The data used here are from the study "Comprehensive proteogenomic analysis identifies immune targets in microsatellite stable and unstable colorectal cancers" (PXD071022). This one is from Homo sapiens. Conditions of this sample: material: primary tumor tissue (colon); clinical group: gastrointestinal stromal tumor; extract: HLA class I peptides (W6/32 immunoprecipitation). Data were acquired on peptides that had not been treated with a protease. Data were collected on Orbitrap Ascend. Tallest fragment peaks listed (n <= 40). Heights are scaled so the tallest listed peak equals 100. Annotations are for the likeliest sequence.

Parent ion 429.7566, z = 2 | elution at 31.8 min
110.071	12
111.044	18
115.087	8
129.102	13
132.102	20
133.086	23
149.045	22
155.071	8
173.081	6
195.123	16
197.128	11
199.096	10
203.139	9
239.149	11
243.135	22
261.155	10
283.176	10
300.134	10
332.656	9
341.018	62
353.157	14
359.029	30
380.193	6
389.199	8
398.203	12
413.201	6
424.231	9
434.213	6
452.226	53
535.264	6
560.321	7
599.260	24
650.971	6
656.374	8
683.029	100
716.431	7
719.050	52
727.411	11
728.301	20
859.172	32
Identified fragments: y1 +L at 132.10, y2 +A at 203.14, y7 at 716.43, b7 at 656.37, b8 +A at 727.41, a2 at 115.09
Peptide call: AASNAKLAL (40%); AAQKAVSAL (10%); AAAGSVKAAL (5%)